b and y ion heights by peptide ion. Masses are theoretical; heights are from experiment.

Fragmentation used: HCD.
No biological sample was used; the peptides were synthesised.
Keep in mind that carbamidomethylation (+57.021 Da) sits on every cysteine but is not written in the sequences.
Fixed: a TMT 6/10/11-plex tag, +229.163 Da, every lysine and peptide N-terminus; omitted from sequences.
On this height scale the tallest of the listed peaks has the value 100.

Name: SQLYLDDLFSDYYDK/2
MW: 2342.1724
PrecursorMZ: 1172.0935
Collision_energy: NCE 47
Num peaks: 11
317.202 67 b1
376.276 44 y1
445.261 100 b2
491.303 8 y2
558.345 41 b3
654.366 4 y3
721.408 15 b4
817.429 3 y4
834.492 2 b5
949.519 5 b6
1064.546 8 b7

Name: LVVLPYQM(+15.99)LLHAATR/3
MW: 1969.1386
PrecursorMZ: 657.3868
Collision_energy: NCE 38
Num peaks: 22
175.119 8 y1
276.167 3 y2
278.154 17 y5++
334.696 2 y6++
343.254 14 b1
347.204 7 y3
391.238 2 y7++
418.241 21 y4
442.323 31 b2
528.785 1 y9++
541.391 71 b3
555.300 37 y5
654.475 100 b4
658.843 3 y11++
668.384 24 y6
751.528 2 b5
781.468 15 y7
914.591 12 b6
928.503 4 y8
1042.650 2 b7
1056.562 2 y9
1316.678 1 y11

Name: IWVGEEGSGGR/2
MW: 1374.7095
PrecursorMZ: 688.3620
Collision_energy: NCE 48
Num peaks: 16
175.119 44 y1
232.140 7 y2
289.162 12 y3
343.254 100 b1
376.194 8 y4
433.215 44 y5
529.334 35 b2
562.258 17 y6
628.402 10 b3
685.423 13 b4
691.301 3 y7
748.322 10 y8
814.466 8 b5
847.390 8 y9
943.509 1 b6
1033.470 9 y10

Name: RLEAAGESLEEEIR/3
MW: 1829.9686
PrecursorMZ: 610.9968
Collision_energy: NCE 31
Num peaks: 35
175.119 26 y1
193.639 2 b1++
250.181 1 b2++
288.203 70 y2
314.703 16 b3++
350.221 6 b4++
385.740 10 b5++
394.711 2 y6++
414.250 8 b6++
417.246 11 y3
438.227 1 y7++
478.772 36 b7++
522.288 26 b8++
546.288 23 y4
578.830 20 b9++
628.398 2 b3
643.351 40 b10++
675.331 31 y5
699.435 2 b4
707.872 41 b11++
770.472 4 b5
772.394 100 b12++
788.415 15 y6
827.494 2 b6
828.936 11 b13++
875.447 28 y7
956.536 6 b7
1004.490 5 y8
1043.568 6 b8
1061.511 12 y9
1132.548 5 y10
1156.652 3 b9
1203.585 6 y11
1285.695 2 b10
1543.780 2 b12

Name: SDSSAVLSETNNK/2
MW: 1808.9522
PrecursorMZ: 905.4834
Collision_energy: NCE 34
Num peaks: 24
317.202 20 b1
376.276 40 y1
432.229 100 b2
490.319 30 y2
519.261 23 b3
604.362 25 y3
606.293 30 b4
677.330 73 b5
705.409 46 y4
776.399 88 b6
834.452 20 y5
889.483 54 b7
921.484 58 y6
976.515 15 b8
1034.568 44 y7
1105.557 15 b9
1133.636 17 y8
1204.673 9 y9
1206.605 7 b10
1291.706 9 y10
1320.648 6 b11
1378.738 22 y11
1434.691 6 b12
1493.765 5 y12